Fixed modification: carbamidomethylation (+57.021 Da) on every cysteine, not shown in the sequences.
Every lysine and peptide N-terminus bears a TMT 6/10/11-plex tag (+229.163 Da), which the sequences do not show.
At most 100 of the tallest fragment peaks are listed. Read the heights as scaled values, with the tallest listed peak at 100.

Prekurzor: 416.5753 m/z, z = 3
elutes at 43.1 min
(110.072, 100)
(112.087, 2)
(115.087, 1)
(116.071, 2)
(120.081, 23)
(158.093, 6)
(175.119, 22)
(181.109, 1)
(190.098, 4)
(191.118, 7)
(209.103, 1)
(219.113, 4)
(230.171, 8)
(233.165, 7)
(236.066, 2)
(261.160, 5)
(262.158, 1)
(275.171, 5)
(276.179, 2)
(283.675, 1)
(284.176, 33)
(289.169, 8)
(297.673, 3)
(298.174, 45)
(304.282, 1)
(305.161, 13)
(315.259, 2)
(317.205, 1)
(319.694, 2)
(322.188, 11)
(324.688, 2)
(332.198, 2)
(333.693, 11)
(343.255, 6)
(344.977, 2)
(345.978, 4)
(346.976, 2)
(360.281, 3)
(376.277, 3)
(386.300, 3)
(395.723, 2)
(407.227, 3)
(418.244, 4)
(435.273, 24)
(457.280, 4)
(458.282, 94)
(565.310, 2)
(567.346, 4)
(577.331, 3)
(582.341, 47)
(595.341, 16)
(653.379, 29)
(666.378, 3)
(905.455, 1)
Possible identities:
- LDHAFLFR	confident
Modified residues: only the fixed ones | Monoisotopic mass: 1246.7025 Da | Precursor mass error: +1.2 ppm | Intensity explained: 86% | Bond coverage: 7 of 7 | Order not shown by the fragments: none
Peak identities:
* 175.119 = y1
* 322.188 = y2
* 435.273 = y3
* 582.341 = y4
* 653.379 = y5
* 395.723 = y6++
* 343.255 = b1
* 458.282 = b2
* 595.341 = b3
* 298.174 = b3++
* 666.378 = b4
* 333.693 = b4++
* 407.227 = b5++
* 158.093 = y1-NH3
* 305.161 = y2-NH3
* 418.244 = y3-NH3
* 565.310 = y4-NH3
* 577.331 = b3-H2O
* 289.169 = b3-H2O++
* 324.688 = b4-H2O++
* 315.259 = a1
* 567.346 = a3
* 181.109 = int(HA-CO)
* 191.118 = int(AF-CO)
* 209.103 = int(HA)
* 219.113 = int(AF)
* 233.165 = int(FL-CO)
* 261.160 = int(FL)
* 332.198 = int(AFL)
* 110.072 = H immonium
* 112.087 = R-NH3 immonium
* 120.081 = F immonium
* 230.171 = tag ion

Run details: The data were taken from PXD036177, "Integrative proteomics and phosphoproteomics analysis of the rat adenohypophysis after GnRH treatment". Organism: Rattus norvegicus. The proteins underwent trypsin digestion. Note that the data were acquired on Q Exactive HF with HCD fragmentation.